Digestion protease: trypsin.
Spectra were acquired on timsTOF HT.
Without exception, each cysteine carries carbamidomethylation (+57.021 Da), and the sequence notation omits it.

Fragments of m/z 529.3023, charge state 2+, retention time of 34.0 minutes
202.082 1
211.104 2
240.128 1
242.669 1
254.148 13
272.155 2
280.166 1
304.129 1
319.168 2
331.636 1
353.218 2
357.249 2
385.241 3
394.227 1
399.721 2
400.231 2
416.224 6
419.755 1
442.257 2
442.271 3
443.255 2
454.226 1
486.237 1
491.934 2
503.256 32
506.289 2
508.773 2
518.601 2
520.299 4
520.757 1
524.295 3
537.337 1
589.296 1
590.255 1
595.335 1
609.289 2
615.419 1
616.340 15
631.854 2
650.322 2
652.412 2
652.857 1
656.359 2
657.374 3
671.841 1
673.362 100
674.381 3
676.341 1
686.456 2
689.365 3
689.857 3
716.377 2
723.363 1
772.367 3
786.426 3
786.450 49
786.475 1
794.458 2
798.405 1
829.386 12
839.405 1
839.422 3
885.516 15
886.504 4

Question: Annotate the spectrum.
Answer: y7 673.36; y8 786.45; y5 503.26; y9 885.52; y6 616.34; b3-H2O 254.15; y4 416.22; precursor-H2O++ 520.30; b4 385.24; b5 442.27; b3 272.16; a4 357.25; y3 319.17; y9++ 443.26; y5-NH3 486.24; b6-H2O 537.34

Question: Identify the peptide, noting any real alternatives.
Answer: ATVLGISPGSR
Probability: 99%
Alternatives: -

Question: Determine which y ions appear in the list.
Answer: y3, y4, y5, y6, y7, y8 and y9.

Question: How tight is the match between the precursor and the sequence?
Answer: -2.6 ppm, based on a calculated m/z of 529.3037.

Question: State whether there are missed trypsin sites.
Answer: No missed cleavages.

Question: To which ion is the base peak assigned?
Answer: The ion y7 accounts for m/z 673.362: the last 7 residues (GISPGSR), charge 1+.